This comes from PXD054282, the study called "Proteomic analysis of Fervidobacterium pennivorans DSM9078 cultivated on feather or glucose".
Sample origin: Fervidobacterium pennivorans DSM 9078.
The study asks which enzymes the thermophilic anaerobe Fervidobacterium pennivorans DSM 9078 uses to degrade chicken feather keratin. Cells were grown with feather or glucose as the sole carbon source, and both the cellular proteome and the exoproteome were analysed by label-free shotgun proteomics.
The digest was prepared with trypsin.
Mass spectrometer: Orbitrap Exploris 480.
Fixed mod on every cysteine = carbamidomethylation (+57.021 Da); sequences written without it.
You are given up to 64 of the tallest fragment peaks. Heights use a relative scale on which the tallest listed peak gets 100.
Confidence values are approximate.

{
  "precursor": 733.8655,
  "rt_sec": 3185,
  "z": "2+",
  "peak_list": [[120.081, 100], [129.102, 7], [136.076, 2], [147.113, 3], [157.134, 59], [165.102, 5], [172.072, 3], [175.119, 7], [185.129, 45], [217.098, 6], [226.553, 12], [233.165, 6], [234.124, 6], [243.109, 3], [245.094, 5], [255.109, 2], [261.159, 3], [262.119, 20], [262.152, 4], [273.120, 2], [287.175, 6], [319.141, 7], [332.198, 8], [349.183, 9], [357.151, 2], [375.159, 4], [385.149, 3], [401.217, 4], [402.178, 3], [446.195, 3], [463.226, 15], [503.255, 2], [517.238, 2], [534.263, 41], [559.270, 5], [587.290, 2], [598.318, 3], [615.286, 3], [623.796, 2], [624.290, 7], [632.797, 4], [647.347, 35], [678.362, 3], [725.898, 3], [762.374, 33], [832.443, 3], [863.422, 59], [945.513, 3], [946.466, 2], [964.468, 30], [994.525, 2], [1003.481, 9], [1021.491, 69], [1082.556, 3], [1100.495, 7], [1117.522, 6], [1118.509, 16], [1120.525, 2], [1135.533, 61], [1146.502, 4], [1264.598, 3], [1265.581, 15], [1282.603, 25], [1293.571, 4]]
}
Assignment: ALFNGTTDIANSSR (near certain, 99%)
Modified residues: none
Chemical formula: C61H99N19O23
Precursor mass error: +0.2 ppm
Cleavages seen: 12 of 13
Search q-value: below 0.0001
From protein: Phosphate-binding protein (Ferpe_1794, H9UEA4)
Species: Fervidobacterium pennivorans
Precursor neutral mass: 1465.716 Da
Residues whose order the peaks leave open: A1-L2
Peak labels:
y1 175.119
y2 262.152
y3 349.183
y4 463.226
y5 534.263
y6 647.347
y7 762.374
y8 863.422
y9 964.468
y10 1021.491
y11 1135.533
y12 1282.603
b2 185.129
b3 332.198
y4-NH3 446.195
y5-NH3 517.238
y9-H2O 946.466
y10-H2O 1003.481
y11-H2O 1117.522
y11-NH3 1118.509
y11-H2O++ 559.270
y12-H2O 1264.598
y12-NH3 1265.581
y12-H2O++ 632.797
a2 157.134
int(NG) 172.072
int(LF-CO) 233.165
int(FN-CO) 234.124
int(NGT-H2O) 255.109
int(LF) 261.159
int(FN) 262.119
int(NGT) 273.120
int(FNG) 319.141
Imm-F 120.081